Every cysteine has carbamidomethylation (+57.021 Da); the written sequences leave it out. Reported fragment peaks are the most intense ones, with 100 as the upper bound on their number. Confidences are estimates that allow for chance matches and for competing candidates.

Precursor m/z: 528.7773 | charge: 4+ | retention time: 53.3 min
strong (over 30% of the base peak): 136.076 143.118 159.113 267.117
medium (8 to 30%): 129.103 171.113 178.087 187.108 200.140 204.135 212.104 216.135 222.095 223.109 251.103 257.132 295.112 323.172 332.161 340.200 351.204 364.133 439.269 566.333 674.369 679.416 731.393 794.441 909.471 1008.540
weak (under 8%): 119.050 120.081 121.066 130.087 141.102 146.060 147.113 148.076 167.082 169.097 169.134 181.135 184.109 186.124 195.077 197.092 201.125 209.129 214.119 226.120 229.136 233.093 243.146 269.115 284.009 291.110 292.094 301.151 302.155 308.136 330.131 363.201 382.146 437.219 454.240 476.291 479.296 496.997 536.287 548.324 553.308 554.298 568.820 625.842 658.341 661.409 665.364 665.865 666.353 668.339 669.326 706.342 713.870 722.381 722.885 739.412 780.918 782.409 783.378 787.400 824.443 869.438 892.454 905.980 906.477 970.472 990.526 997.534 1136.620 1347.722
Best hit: GLMYSVNPNKVDDLSKFGK
Confidence: high
Not ruled out: none
Mods: none; Precursor error: +3.8 ppm; Cleavages seen: 17 of 18; Source protein: Gastrokine-1 (GKN1, Q9NS71); Location: 118-136; Organism: Homo sapiens; Neutral mass: 2111.080 Da; Order taken from the database: G1-L2
Labelled peaks: 120.081 is imm. F, 129.103 is y1-18, 130.087 is y1-17, 136.076 is imm. Y, 143.118 is a2, 147.113 is y1, 171.113 is b2, 184.109 is NP-28 internal, 186.124 is y2-18, 187.108 is y2-17, 201.125 is LS internal, 204.135 is y2, 212.104 is NP internal, 214.119 is VN internal, 216.135 is SK internal, 223.109 is YS-28 internal, 233.093 is YS-18 internal, 243.146 is NK internal, 251.103 is YS internal, 267.117 is MY-28 internal, 295.112 is MY internal, 301.151 is SVN internal, 302.155 is b3, 330.131 is VDD internal, 340.200 is PNK internal, 351.204 is y3, 363.201 is SKF internal, 364.133 is MYS-18 internal, 382.146 is MYS internal, 439.269 is PNKV internal, 454.240 is NPNK internal, 476.291 is LSKF internal, 479.296 is y4, 548.324 is y5-18, 554.298 is PNKVD internal, 566.333 is y5, 568.820 is y10^2+, 625.842 is y11^2+, 661.409 is y6-18, 665.364 is y12-18^2+, 665.865 is y12-18^2+ isotope, 669.326 is PNKVDD internal, 674.369 is y12^2+, 679.416 is y6, 722.381 is y13-18^2+, 722.885 is y13-17^2+, 731.393 is y13^2+, 780.918 is y14^2+, 794.441 is y7, 824.443 is y15^2+, 905.980 is y16^2+, 906.477 is y16^2+ isotope, 909.471 is y8, 990.526 is y9-18, 1008.540 is y9, 1347.722 is y12

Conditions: The material is from Homo sapiens. The peptides come from proteins digested with trypsin. Fragmentation used: HCD.